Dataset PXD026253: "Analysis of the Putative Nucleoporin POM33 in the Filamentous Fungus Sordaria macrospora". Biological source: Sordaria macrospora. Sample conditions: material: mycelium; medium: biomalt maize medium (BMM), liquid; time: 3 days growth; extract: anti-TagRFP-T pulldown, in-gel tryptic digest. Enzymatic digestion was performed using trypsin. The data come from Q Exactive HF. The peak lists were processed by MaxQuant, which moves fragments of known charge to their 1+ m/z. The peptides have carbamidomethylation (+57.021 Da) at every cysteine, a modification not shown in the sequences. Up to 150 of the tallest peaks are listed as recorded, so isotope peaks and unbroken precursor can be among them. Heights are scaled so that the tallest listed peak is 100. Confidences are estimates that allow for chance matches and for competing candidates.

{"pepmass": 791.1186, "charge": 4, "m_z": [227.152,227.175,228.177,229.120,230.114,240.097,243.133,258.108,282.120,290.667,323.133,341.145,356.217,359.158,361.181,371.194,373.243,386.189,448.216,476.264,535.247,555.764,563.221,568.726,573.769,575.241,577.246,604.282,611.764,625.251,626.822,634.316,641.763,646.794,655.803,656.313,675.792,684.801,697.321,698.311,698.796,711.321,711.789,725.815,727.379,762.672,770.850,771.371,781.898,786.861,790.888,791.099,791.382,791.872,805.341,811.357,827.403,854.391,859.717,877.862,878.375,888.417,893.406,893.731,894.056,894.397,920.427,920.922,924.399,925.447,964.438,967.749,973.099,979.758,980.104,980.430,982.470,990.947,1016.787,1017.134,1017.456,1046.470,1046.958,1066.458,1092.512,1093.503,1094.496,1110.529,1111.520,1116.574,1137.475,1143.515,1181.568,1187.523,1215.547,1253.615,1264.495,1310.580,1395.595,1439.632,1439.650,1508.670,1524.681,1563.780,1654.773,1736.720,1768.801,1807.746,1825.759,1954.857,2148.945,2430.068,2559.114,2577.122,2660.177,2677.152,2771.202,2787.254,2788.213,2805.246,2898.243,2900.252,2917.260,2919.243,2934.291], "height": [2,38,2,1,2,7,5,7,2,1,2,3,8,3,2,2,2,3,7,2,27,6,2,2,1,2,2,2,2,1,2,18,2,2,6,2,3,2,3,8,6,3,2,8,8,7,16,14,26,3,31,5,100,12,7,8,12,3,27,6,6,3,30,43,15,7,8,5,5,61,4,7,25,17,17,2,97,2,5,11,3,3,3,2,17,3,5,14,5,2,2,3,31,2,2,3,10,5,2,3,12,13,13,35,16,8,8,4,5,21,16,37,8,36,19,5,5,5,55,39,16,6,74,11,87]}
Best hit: LLEQTFGSHGHDADLTEEAQGPGHVSSGER
Match probability: 0.99
Next best: nothing close
PTMs: none | Matched intensity: 55% | Source protein: Plasma membrane channel protein (SMACR_00943, A0A8S8ZTD7) | Taxon: Sordaria macrospora | Measured neutral mass: 3160.445 Da | Stretches of unproven order: G7-S8, P22-G23, G28-R30
Ion assignments: 227.18 = b2, 228.18 = b2 13C, 229.12 = int(DL), 230.11 = int(QT), 240.10 = int(EQ-H2O), 243.13 = int(LE), 258.11 = int(EQ), 282.12 = int(GSH), 341.15 = int(EQT-H2O), 356.22 = b3, 359.16 = int(EQT), 361.18 = y3, 371.19 = int(LEQ), 386.19 = y7++, 448.22 = y4, 535.25 = y5, 555.76 = y11++, 634.32 = y6, 646.79 = y13-H2O++, 655.80 = y13++, 697.32 = b13++, 711.32 = y14-H2O++, 762.67 = y22+++, 770.85 = y15++, 771.37 = y7, 786.86 = prec-NH3++++, 811.36 = y8-NH3, 827.40 = y16++, 859.72 = y25+++, 893.41 = y26+++, 920.43 = y18++, 920.92 = y18++ 13C, 925.45 = y9, 982.47 = y10, 990.95 = b18++, 1016.79 = y29+++, 1017.46 = b19-H2O++, 1046.47 = y20++, 1066.46 = y21-NH3++, 1092.51 = y11-H2O, 1110.53 = y11, 1143.52 = y22++, 1181.57 = y12, 1187.52 = b23-NH3++, 1215.55 = y24++, 1439.65 = y14, 1508.67 = b14, 1524.68 = y29++, 1768.80 = y17, 1954.86 = y19, 2148.95 = y21, 2430.07 = y24, 2559.11 = y25-H2O, 2577.12 = y25, 2660.18 = y26-H2O, 2788.21 = y27-H2O, 2917.26 = y28-H2O